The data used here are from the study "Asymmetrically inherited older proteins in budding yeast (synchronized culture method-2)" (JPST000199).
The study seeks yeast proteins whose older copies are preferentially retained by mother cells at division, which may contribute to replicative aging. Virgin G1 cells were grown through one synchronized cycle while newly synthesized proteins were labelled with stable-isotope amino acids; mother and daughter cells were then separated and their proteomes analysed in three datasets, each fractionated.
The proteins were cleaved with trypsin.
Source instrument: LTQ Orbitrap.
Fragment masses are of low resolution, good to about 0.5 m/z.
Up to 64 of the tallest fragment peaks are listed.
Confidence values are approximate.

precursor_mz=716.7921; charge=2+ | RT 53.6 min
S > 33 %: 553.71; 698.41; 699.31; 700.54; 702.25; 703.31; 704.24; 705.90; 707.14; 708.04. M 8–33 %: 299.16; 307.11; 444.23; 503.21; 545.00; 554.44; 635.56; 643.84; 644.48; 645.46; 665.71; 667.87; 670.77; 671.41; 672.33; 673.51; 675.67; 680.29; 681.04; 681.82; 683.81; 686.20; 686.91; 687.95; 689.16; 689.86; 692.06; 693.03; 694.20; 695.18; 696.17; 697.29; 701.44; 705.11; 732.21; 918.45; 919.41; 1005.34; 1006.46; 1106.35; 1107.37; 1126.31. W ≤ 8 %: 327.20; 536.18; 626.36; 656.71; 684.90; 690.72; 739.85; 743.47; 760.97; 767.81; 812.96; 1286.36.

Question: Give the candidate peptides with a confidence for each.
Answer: YYTSWC(+57.02)QHC(+57.02)K, high, 99%

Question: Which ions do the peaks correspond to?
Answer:
299.16 → a2
307.11 → y2
327.20 → b2
444.23 → y3
503.21 → y7²⁺
553.71 → y8²⁺
626.36 → y9-H2O²⁺
643.84 → b9²⁺
708.04 → p-H2O²⁺
732.21 → y5
918.45 → y6
919.41 → y6 isotope
1005.34 → y7
1006.46 → y7 isotope
1106.35 → y8
1107.37 → y8 isotope
1126.31 → b8
1286.36 → b9

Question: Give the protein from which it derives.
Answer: Protein disulfide isomerase MPD2 (MPD2, Q99316), residues 51 to 60.

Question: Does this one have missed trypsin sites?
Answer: None.

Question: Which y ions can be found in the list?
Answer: y2, y3, y5, y6, y7 and y8.

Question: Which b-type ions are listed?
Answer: b2, b8 and b9.